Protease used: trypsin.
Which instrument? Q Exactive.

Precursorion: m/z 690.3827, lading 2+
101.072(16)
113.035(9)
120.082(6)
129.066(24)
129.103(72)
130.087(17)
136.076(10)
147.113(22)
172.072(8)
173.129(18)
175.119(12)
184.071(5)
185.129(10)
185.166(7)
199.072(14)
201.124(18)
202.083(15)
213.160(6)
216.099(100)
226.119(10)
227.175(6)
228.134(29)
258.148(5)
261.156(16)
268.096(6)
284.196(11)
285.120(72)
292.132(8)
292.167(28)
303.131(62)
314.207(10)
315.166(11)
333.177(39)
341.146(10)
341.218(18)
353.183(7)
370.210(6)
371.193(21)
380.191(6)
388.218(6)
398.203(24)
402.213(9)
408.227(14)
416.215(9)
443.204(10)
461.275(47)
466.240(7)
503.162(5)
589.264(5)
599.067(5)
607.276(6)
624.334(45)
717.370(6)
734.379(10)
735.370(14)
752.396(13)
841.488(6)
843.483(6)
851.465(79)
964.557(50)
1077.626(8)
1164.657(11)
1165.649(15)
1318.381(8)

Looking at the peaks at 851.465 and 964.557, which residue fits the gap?
The match is leucine or isoleucine (L/I): gap 113.092, residue mass 113.084.

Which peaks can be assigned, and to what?
147.113 y1 +K | 333.177 y3 +GE | 461.275 y4 +K | 624.334 y5 +Y | 752.396 y6 +Q | 851.465 y7 +V | 964.557 y8 +I | 1077.626 y9 +L | 1164.657 y10 +S | 216.099 b2 +TN | 303.131 b3 +S | 416.215 b4 +L | 129.103 y1-H2O | 130.087 y1-NH3 | 258.148 y2-H2O | 315.166 y3-H2O | 734.379 y6-H2O | 735.370 y6-NH3 | 199.072 b2-NH3 | 285.120 b3-H2O | 398.203 b4-H2O | 388.218 a4 | 173.129 int. SL-CO | 184.071 int. NS-H2O | 185.166 int. IV-CO | 201.124 int. SL | 202.083 int. NS | 213.160 int. IV | 227.175 int. LI | 228.134 int. VQ | 292.132 int. QY | 292.167 int. YK | 314.207 int. SLI | 341.218 int. IVQ | 101.072 immonium Q | 136.076 immonium Y

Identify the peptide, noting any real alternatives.
TNSLIVQYKGEK
Certainty: 99%
Could also be: -